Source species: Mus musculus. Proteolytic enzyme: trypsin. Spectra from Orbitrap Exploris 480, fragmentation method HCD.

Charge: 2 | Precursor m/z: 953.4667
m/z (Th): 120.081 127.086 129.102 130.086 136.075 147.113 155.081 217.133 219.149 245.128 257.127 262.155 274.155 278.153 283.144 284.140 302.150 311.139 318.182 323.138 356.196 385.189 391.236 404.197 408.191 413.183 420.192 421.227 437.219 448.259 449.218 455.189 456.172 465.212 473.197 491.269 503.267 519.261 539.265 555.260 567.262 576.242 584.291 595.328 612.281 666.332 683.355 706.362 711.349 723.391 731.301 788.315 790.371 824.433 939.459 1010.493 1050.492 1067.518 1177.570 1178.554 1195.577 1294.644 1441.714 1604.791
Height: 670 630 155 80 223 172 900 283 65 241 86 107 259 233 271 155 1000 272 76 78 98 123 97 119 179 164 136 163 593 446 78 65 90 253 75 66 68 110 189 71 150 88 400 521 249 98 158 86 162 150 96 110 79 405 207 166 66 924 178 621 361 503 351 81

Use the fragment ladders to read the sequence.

Precursor at m/z 953.4667 and 2+, hence neutral mass 1904.919 Da.

y series, C-terminal residue first, counted from water plus a proton (19.018):
y1 147.113: +128.095 = K
y2 278.153: +131.040 = M
y3 391.236: +113.083 = L/I
y4 448.259: +57.023 = G
y5 595.328: +147.069 = F
y6 723.391: +128.063 = Q
y7 824.433: +101.042 = T
y8 939.459: +115.026 = D
y9 1010.493: +71.034 = A
y10 1067.518: +57.025 = G
y11 1195.577: +128.059 = Q
y12 1294.644: +99.067 = V
y13 1441.714: +147.070 = F
From the last y ion to the intact peptide (MH+): 464.21 = an open gap

b series, read from the N-terminus, beginning at a proton (1.007):
b2 155.081: +154.074 = a gap, perhaps G + P
b3 302.150: +147.069 = F
b4 465.212: +163.062 = Y
b5 612.281: +147.069 = F
b6 711.349: +99.068 = V

Sequence with mass gaps: [154.074]FYFVQGADTQFGLMK. Read L as L or I.

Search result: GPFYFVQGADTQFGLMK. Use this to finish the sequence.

154.074 = GP (calculated 154.074)
Its calculated mass is 1904.913 Da, and the precursor gives 1904.919.

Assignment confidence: 0.99
Interpreted peaks: 147.113 = y1; 278.153 = y2; 391.236 = y3; 448.259 = y4; 595.328 = y5; 723.391 = y6; 824.433 = y7; 939.459 = y8; 1010.493 = y9; 1067.518 = y10; 1195.577 = y11; 1294.644 = y12; 1441.714 = y13; 155.081 = b2; 302.150 = b3; 465.212 = b4; 612.281 = b5; 711.349 = b6; 129.102 = y1-18; 130.086 = y1-17; 706.362 = y6-17; 1050.492 = y10-17; 1177.570 = y11-18; 1178.554 = y11-17; 284.140 = b3-18; 127.086 = a2; 274.155 = a3; 437.219 = a4; 683.355 = a6; 217.133 = internal PF-28; 245.128 = internal PF; 283.144 = internal FY-28; 311.139 = internal FY; 318.182 = internal FGL; 408.191 = internal PFY; 449.218 = internal FGLM; 555.260 = internal PFYF; 120.081 = imm. F; 136.075 = imm. Y